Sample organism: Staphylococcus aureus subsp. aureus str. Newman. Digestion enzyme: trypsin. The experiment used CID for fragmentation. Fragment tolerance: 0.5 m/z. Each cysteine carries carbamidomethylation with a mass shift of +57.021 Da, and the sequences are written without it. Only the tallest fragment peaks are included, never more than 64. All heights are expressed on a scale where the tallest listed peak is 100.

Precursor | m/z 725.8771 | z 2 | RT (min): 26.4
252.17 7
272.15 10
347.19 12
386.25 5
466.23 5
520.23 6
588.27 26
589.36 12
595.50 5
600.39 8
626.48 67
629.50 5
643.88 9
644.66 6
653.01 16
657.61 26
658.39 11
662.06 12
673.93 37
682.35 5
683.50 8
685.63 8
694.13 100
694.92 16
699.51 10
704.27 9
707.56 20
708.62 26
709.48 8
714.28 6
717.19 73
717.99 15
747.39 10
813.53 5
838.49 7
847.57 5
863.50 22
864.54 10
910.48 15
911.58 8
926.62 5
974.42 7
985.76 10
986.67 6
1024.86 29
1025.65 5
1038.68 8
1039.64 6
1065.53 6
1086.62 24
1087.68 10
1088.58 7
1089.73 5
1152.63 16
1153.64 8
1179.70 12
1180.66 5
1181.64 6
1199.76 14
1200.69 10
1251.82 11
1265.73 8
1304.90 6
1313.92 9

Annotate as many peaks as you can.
{"y5": 588.27, "y7 +IH": 838.49, "y8 +F": 985.76, "y9 +T": 1086.62, "y10 +I": 1199.76, "y10 2+": 600.39, "y11 +N": 1313.92, "y11 2+": 657.61, "b2 +HN": 252.17, "b4 +IT": 466.23, "b7 +FIH": 863.50, "b11": 1304.90, "b11 2+": 653.01, "y10-H2O": 1181.64, "b3-H2O": 347.19, "b5-H2O": 595.50, "p-H2O 2+": 717.19, "y5 isotope": 589.36, "b7 isotope": 864.54, "y8 isotope": 986.67, "y9 isotope": 1087.68, "y10 isotope": 1200.69}

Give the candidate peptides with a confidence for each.
HNITFIHPQSEK
Probability correct: 99%

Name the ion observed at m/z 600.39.
m/z 600.39 corresponds to y10 2+, i.e. the last 10 residues (ITFIHPQSEK), charge 2+.